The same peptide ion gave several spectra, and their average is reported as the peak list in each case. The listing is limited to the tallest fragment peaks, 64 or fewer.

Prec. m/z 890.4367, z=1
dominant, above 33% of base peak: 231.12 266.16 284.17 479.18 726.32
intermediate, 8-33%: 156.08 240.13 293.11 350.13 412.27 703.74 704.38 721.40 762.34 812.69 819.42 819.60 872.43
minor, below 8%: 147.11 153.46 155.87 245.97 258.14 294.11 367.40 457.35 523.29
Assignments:
  147.11 y1
  240.13 EK-H2O internal
  258.14 EK internal
  266.16 y2-H2O
  284.17 y2
  293.11 YE internal
  294.11 YE internal 13C
  350.13 b3
  412.27 y3
  479.18 b4
  523.29 y4-H2O
  704.38 y5
  726.32 b6-H2O
  819.42 y6
  872.43 precursor-H2O
Likeliest peptide: ADYEKHK
Match probability: 99%
Not ruled out: -
Bond coverage: 6 of 6; Order not fixed by the main ion series: none

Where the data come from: Fragmentation used: HCD.